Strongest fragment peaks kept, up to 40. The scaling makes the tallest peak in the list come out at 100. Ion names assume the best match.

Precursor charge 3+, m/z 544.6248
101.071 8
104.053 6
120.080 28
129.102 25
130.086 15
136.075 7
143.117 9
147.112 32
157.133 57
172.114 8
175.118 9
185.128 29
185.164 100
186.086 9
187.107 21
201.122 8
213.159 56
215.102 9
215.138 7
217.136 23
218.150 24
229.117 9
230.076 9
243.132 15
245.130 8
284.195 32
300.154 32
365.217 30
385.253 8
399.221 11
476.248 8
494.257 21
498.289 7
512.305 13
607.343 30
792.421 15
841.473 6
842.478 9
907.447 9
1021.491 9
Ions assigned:
mz,ion
147.112,y1
218.150,y2
365.217,y3
494.257,y4
607.343,y5
792.421,y7
907.447,y8
1021.491,y9
213.159,b2
284.195,b3
512.305,b5
129.102,y1-H2O
130.086,y1-NH3
201.122,y2-NH3
476.248,y4-H2O
185.164,a2
157.133,int. IA-CO
185.128,int. IA
186.086,int. GQ
187.107,int. DV-CO
215.102,int. DV
215.138,int. LE-CO
229.117,int. ID
230.076,int. ND
243.132,int. LE
300.154,int. AID
399.221,int. AIDV
101.071,imm Q
120.080,imm F
Rank 1: VIAIDVNDGQLEFAK (prob. 99%)
Modified residues: none
Chemical formula: C73H118N18O24
Theoretical neutral mass: 1630.8566 Da
Backbone bonds with an ion: 11 of 14
Order not shown by the fragments: V1-I2, I4-D5, G9-Q10

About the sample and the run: Protease used: trypsin. Instrument and fragmentation method: Q Exactive HF, HCD.